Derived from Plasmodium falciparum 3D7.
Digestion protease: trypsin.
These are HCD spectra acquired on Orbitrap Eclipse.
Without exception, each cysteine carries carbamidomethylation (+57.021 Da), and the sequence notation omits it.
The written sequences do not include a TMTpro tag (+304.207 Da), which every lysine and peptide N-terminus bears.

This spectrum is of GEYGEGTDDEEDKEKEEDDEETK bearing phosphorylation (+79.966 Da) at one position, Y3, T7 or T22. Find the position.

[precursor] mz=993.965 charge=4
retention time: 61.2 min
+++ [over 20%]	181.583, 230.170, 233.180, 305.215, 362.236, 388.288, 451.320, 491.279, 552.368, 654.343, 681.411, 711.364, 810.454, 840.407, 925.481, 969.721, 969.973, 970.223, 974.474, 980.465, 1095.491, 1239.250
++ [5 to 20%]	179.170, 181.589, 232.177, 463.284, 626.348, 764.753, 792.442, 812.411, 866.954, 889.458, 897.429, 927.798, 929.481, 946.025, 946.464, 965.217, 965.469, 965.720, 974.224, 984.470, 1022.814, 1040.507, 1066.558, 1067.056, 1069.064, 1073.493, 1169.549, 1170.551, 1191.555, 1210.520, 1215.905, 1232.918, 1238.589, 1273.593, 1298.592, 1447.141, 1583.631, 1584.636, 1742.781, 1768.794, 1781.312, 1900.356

Fits T7, not Y3: b3 at 654.343, b4 at 711.364 and b5 at 840.407. ion(s): y2 at 552.368, y4 at 810.454 and y5 at 925.481 | fits: T7 | does not fit: T22. The residue carrying it is T7: GEYGEGT[+79.9663]DDEEDKEKEEDDEETK.

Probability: 0.99
Explained peaks:
intact tag	305.215
b1	362.236
y1	451.320
a2	463.284
b2	491.279
y2	552.368
a3	626.348
b3	654.343
y3	681.411
b4	711.364
y11^3	764.753
y4-H2O	792.442
y4	810.454
a5	812.411
b5	840.407
b6	897.429
y5	925.481
b7-H3PO4	980.465
y6	1040.507
b8-H3PO4	1095.491
y7	1169.549
y7 M+1	1170.551
b9-H3PO4	1210.520
y8	1298.592
b12-H3PO4	1583.631
b12-H3PO4 M+1	1584.636